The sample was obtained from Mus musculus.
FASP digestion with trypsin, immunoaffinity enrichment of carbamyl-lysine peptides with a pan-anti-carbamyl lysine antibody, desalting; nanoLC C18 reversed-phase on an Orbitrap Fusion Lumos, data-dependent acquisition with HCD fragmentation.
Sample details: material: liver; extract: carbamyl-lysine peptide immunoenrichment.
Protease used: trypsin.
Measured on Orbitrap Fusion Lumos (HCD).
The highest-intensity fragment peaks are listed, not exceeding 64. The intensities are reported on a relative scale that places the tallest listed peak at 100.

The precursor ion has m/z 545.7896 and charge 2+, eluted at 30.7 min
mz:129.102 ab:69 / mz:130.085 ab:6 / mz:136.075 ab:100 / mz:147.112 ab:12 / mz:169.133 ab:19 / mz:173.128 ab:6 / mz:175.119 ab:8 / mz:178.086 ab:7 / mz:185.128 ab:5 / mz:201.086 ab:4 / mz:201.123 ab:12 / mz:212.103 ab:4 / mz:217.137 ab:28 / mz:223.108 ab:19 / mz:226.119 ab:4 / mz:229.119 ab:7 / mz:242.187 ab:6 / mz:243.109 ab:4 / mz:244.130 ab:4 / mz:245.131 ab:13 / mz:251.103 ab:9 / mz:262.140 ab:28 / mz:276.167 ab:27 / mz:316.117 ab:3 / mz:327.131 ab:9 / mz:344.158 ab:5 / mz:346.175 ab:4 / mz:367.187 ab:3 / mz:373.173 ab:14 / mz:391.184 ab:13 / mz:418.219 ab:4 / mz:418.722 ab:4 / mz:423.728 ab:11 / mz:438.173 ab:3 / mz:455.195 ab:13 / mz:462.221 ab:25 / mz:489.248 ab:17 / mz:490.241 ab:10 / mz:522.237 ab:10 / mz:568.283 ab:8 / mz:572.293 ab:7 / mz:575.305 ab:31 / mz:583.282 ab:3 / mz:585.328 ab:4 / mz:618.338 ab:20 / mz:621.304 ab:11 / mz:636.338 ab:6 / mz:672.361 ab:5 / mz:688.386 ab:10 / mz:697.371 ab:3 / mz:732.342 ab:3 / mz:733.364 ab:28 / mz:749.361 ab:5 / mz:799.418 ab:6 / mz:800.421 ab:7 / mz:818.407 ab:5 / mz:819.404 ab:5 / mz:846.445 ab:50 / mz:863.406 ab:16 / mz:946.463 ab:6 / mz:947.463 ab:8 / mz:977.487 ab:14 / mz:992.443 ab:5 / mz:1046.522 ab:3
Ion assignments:
ion	m/z
y1 +R	175.119
y3 +WE	490.241
y4 +K	618.338
y5 +D	733.364
y5²⁺	367.187
y6 +L	846.445
y6²⁺	423.728
y7 +M	977.487
y7²⁺	489.248
b2 +LM	245.131
a2	217.137
Possible identities:
  LMLDKWER (99%)
PTMs: none
Elemental formula: C49H79N13O13S
Theoretical neutral mass: 1089.5641 Da
Error: +0.5 ppm
Explained intensity: 25%
Bonds covered: 6 of 7
Neutral mass: 1089.565 Da
Order not fixed by the main ion series: W6-E7